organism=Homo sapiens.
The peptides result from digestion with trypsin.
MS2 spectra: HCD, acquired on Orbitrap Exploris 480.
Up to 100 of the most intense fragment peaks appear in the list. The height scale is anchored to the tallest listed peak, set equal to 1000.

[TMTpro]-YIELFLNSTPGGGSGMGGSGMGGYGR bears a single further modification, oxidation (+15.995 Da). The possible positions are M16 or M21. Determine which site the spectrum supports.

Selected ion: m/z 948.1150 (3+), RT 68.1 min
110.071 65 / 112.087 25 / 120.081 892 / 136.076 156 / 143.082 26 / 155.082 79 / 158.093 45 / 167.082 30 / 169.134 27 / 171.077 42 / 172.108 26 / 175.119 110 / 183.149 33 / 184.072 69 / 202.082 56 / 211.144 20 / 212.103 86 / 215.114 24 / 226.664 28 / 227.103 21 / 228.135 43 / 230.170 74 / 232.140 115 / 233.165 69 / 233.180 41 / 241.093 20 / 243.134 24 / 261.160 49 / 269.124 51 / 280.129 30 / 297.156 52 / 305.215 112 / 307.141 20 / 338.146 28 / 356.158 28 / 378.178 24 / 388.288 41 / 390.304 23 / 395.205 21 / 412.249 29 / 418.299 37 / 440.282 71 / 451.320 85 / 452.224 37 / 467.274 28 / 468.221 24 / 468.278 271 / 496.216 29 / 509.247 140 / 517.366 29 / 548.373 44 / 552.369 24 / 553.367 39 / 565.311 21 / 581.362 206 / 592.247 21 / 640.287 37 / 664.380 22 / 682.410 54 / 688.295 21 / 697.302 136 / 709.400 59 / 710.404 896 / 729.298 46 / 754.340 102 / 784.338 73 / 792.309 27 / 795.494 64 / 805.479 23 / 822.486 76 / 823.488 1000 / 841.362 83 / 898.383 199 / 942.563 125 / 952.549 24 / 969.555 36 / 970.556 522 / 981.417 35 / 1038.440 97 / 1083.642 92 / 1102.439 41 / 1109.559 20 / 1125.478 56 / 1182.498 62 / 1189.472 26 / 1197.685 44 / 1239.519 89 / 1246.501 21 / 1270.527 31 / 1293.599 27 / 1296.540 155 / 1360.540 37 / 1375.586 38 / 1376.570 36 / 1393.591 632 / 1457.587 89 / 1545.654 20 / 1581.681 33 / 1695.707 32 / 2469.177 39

The answer is M16, corresponding to [TMTpro]-YIELFLNSTPGGGSGM[Oxidation]GGSGMGGYGR. The site that agrees with y7 at 697.302, y9 at 841.362 and y10 at 898.383 is M16 and not M21.

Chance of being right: 99%
Peak annotations:
* 112.087 = R-NH3 immonium
* 120.081 = F immonium
* 136.076 = Y immonium
* 155.082 = internal PG
* 158.093 = y1-NH3
* 175.119 = y1
* 184.072 = internal NS-H2O
* 202.082 = internal NS
* 212.103 = internal PGG
* 215.114 = y2-NH3
* 228.135 = internal LN
* 232.140 = y2
* 233.165 = internal LF-CO
* 243.134 = internal IE
* 261.160 = internal LF
* 269.124 = internal PGGG
* 305.215 = cleaved tag
* 356.158 = internal PGGGS
* 378.178 = y3-NH3
* 395.205 = y3
* 440.282 = a1
* 452.224 = y4
* 468.278 = b1
* 509.247 = y5
* 553.367 = a2
* 581.362 = b2
* 640.287 = y6
* 682.410 = a3
* 697.302 = y7
* 710.404 = b3
* 729.298 = y17++
* 784.338 = y8
* 795.494 = a4
* 805.479 = b4-H2O
* 823.488 = b4
* 841.362 = y9
* 898.383 = y10
* 942.563 = a5
* 952.549 = b5-H2O
* 970.556 = b5
* 981.417 = y11-CH4SO
* 1038.440 = y12-CH4SO
* 1083.642 = b6
* 1102.439 = y12
* 1125.478 = y13-CH4SO
* 1182.498 = y14-CH4SO
* 1189.472 = y13
* 1197.685 = b7
* 1239.519 = y15-CH4SO
* 1246.501 = y14
* 1296.540 = y16-CH4SO
* 1360.540 = y16
* 1393.591 = y17-CH4SO
* 1457.587 = y17
* 1695.707 = y20-CH4SO